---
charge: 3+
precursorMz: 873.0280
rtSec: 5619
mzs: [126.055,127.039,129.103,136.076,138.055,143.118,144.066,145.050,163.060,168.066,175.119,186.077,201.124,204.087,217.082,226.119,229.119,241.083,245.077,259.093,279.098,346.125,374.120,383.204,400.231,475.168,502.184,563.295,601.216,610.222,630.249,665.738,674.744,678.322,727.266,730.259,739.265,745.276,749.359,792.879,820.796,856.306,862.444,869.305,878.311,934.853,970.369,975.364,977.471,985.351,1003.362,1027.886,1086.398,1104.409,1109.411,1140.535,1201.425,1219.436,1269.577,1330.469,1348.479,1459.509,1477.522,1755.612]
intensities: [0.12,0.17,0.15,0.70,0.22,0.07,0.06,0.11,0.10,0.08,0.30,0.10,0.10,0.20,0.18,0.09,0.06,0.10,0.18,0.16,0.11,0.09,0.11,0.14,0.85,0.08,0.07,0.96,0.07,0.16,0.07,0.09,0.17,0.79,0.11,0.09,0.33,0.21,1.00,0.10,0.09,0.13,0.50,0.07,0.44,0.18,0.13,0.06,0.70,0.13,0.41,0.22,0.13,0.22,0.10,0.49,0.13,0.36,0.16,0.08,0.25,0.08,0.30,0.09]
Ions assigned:
175.119	y1+ +R
400.231	y3+ +PQ
563.295	y4+ +Y
678.322	y5+ +D
749.359	y6+ +A
862.444	y7+ +L
977.471	y8+ +D
1140.535	y9+ +Y
1269.577	y10+ +E
630.249	b6+
745.276	b7+ +D
1003.362	b9+ +EE
502.184	b9++
1104.409	b10+ +T
1219.436	b11+ +D
610.222	b11++
1348.479	b12+ +E
674.744	b12++
1477.522	b13+ +E
739.265	b13++
820.796	b14++ +Y
1755.612	b15+ +D
878.311	b15++
934.853	b16++ +L
970.369	b17++ +A
1027.886	b18++ +D
1109.411	b19++ +Y
383.204	y3-NH3+
727.266	b7-H2O+
856.306	b8-H2O+
985.351	b9-H2O+
1086.398	b10-H2O+
1201.425	b11-H2O+
601.216	b11-H2O++
1330.469	b12-H2O+
665.738	b12-H2O++
1459.509	b13-H2O+
730.259	b13-H2O++
869.305	b15-H2O++
975.364	a9+
201.124	internal DL-CO
217.082	internal TD
226.119	internal PQ
229.119	internal DL
241.083	internal EE-H2O
245.077	internal DE
259.093	internal EE
279.098	internal YD
346.125	internal ETD
374.120	internal DEE
475.168	internal DEET
136.076	imm(Y)
Top candidate: EGDRGDDEETDEEYDLADYPQR
Certainty: 99%
Alternative assignments: nothing close
Modifications: none
Molecular formula: C106H153N29O49
Monoisotopic mass: 2616.0372 Da
Mass error: +9.5 ppm
Cleavages seen: 14 of 21
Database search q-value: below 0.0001
Species: Bombyx mori

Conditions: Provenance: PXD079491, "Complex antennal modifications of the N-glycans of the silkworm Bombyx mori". Organism(s): Bombyx mori. Experimental condition: extract: HILIC glycopeptide enrichment, trypsin in-solution digest. The protein sample was treated with trypsin for digestion. Fragmentation: HCD; instrument: Q Exactive HF.